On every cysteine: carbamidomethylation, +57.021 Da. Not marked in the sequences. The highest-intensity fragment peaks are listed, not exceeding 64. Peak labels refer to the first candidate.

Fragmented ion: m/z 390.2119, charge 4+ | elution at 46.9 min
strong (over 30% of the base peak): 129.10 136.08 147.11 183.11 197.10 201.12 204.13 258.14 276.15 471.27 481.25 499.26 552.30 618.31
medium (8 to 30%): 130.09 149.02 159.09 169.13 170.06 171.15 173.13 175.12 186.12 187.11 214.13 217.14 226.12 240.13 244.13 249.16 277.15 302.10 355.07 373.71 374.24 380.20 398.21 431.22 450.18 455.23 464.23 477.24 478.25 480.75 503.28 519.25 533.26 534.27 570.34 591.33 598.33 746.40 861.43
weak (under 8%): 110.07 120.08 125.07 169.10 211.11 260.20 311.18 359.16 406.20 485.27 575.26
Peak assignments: 129.10 is y1-18; 499.26 is b5; 147.11 is y1; 481.25 is b5-18; 197.10 is b2-17; 618.31 is y6; 204.13 is y2; 471.27 is a5; 130.09 is y1-17; 861.43 is y8; 214.13 is b2; 746.40 is y7; 380.20 is b4-18; 431.22 is y8^2; 570.34 is a6; 503.28 is y5; 598.33 is b6; 187.11 is y2-17; 398.21 is b4; 373.71 is y7^2; 302.10 is int DEG; 480.75 is y9^2; 186.12 is y2-18; 311.18 is b3; 485.27 is y5-18; 359.16 is int DKD
Proposed sequence: GRPSTVVDKDEGLGK - confident, 99%
PTMs: none
Calculated monoisotopic mass: 1556.8158 Da
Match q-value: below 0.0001
Neutral mass: 1556.818 Da

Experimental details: The sample derives from Glycine max. Recorded for this sample: material: leaf; setting: growth chamber, vermiculite; time: 28 days after planting. Proteolytic enzyme: trypsin. Spectra from Q Exactive HF.